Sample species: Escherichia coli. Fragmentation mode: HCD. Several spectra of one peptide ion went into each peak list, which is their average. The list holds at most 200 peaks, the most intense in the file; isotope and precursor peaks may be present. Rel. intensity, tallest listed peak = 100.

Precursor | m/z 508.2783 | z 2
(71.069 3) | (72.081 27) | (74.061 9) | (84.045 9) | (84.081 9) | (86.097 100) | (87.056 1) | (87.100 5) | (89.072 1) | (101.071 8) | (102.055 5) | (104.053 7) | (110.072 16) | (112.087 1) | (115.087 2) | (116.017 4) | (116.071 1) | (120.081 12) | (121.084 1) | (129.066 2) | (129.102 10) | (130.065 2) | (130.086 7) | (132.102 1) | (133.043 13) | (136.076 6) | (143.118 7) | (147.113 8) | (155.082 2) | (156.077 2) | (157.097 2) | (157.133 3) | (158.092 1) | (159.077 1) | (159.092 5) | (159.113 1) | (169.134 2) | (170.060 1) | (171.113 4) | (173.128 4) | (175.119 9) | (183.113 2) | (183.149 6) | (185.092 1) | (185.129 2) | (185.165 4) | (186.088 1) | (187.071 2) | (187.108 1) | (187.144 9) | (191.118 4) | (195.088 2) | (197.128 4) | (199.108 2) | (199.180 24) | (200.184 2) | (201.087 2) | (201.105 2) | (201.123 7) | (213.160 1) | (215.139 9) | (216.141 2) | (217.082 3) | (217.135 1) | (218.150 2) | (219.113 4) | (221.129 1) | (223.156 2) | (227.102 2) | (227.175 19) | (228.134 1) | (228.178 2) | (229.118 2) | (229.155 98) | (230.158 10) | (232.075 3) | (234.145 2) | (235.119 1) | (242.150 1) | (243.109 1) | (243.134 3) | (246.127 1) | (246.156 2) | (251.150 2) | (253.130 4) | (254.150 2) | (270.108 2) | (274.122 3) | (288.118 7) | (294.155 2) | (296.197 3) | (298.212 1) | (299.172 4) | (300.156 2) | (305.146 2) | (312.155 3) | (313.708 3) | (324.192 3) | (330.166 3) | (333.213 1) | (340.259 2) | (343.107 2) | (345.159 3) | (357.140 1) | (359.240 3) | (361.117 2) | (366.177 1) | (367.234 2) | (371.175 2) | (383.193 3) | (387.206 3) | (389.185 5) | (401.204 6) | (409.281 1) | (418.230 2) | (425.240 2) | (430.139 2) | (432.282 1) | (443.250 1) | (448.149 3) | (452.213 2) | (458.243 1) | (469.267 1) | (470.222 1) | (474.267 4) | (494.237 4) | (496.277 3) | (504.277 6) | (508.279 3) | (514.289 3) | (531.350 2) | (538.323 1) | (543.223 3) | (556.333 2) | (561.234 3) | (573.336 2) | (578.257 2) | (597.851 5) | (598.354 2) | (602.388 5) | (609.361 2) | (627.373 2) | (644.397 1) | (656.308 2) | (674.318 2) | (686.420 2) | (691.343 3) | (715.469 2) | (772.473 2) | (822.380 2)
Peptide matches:
- LLLSEAC(cam)PL (99%)
Modifications: carbamidomethylation on C7
Elemental formula: C45H78N10O14S
Calculated monoisotopic mass: 1014.5420 Da
Backbone bonds with an ion: 6 of 8
From protein: Adenylosuccinate synthetase (purA, P0A7D4)
Location: 98-106
Residues whose order the peaks leave open: S4-E5
Marked peaks:
132.102 y1
229.155 y2
389.185 y3
227.175 b2
340.259 b3
556.333 b5
627.373 b6
371.175 y3-18
409.281 b4-18
538.323 b5-18
609.361 b6-18
199.180 a2
508.279 parent(2+)
270.108 int SEA-18
288.118 int SEA
312.155 int LSE-18
330.166 int LSE
343.107 int EAC(cam)-18
361.117 int EAC(cam)
401.204 int LSEA
443.250 int LLSE
448.149 int SEAC(cam)
84.045 immonium E-18
86.097 immonium L/I
102.055 immonium E
133.043 immonium C(cam)
87.100 immonium L/I M+1
200.184 a2 M+1
228.178 b2 M+1
230.158 y2 M+1